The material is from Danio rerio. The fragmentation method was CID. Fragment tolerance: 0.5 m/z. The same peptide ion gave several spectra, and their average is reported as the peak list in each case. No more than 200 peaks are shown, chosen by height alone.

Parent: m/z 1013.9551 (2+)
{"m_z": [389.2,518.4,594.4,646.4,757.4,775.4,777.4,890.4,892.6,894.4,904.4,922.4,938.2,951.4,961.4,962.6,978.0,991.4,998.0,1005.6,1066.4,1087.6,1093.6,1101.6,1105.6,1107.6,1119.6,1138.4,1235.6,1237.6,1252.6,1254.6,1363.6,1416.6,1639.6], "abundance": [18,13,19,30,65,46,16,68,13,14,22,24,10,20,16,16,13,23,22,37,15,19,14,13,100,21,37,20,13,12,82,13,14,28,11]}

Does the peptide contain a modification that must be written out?
Negative.

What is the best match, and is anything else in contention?
SVFDYYFSGADEQETLR
Posterior probability: 0.99

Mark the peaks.
y3 389.2
y4 518.4
b5-H2O 594.4
y5 646.4
b6-H2O or y6-H2O 757.4
y6 or b6 775.4
y7 890.4
a7 894.4
b7-H2O 904.4
b7 922.4
y8 961.4
b8-H2O 991.4
b9 1066.4
y10-H2O 1087.6
y10 1105.6
b10-H2O 1119.6
y11-NH3 1235.6
y11 1252.6
b12-H2O 1363.6